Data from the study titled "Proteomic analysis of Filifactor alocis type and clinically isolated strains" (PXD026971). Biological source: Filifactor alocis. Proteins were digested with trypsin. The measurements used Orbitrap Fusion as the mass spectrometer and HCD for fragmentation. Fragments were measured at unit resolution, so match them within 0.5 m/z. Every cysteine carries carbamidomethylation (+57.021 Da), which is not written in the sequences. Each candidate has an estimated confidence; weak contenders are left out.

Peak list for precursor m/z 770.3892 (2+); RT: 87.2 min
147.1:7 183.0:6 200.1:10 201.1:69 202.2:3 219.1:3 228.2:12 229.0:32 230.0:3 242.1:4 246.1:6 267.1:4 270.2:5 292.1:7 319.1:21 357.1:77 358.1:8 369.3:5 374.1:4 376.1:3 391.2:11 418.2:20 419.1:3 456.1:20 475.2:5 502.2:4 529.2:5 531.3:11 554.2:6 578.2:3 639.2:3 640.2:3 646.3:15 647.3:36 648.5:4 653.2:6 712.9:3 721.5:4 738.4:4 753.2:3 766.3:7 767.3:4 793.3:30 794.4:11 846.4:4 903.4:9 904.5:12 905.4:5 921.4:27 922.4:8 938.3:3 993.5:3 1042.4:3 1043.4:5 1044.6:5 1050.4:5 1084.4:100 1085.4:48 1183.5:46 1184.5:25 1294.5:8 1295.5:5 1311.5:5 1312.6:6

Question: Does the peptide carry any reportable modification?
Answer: No, nothing to report.

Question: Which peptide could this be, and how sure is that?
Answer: DIQVYQFDIVGDK
P(correct): 99%

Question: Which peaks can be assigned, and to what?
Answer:
ion	m/z
y1	147.1
a2	201.1
b2	229.0
y3	319.1
b3	357.1
b3 isotope	358.1
y4	418.2
y4 isotope	419.1
b4	456.1
y5	531.3
y6	646.3
y11-H2O++	647.3
y12++	712.9
y7	793.3
y7 isotope	794.4
y8-H2O	903.4
y8	921.4
y8 isotope	922.4
y9	1084.4
y9 isotope	1085.4
y10	1183.5
y10 isotope	1184.5
y11-NH3	1294.5
y11-NH3 isotope	1295.5
y11	1311.5

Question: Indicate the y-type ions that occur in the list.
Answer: y1, y3, y4, y5, y6, y7, y8, y9, y10, y11 and y12.

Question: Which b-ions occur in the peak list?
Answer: b2, b3 and b4.

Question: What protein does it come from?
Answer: Endonuclease GajA/Old nuclease/RecF-like AAA domain-containing protein (HMPREF0389_01439, D6GTK1), residues 384 to 396.